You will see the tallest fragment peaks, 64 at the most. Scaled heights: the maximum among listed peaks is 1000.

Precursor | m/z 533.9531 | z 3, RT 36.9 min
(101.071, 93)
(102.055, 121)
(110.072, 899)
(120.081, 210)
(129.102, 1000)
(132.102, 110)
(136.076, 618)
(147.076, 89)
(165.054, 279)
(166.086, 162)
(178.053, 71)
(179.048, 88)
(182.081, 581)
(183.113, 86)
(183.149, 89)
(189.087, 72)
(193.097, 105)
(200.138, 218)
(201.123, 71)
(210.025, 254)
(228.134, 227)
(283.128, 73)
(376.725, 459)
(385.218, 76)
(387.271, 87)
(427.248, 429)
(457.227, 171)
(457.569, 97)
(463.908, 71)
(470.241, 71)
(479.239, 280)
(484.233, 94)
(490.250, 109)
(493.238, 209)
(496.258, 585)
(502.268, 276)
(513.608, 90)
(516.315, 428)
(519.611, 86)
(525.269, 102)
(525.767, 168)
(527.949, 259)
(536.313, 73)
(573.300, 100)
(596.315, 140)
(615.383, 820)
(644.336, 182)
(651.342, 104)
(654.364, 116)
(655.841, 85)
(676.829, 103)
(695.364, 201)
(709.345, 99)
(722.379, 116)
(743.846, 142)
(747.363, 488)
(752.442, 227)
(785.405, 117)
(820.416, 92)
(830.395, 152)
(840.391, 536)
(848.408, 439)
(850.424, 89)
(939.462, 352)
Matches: {"SSVRSTETHVERVL": 0.90}
PTMs: none
Source protein: Tyrosine-protein phosphatase non-receptor type 23 (PTPN23, Q9H3S7)
Position in protein: 1321-1334
Observed mass: 1598.837 Da
Order not fixed by the main ion series: S1-E7, R12-V13
Annotation:
110.072 → imm(H)
615.383 → y5
747.363 → b7
376.725 → y6++
848.408 → b8
427.248 → y7++
516.315 → y4
527.949 → prec-H2O+++
752.442 → y6
493.238 → b9++
830.395 → b8-H2O
102.055 → imm(E)
132.102 → y1
676.829 → b12-NH3++
484.233 → b9-H2O++
820.416 → a8
147.076 → a2
387.271 → y3
385.218 → internal-VER

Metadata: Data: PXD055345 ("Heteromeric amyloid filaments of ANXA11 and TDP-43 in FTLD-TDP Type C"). Species sampled: Homo sapiens. The protease here was chymotrypsin. For these measurements the instrument was Q Exactive Plus and fragmentation was done by HCD.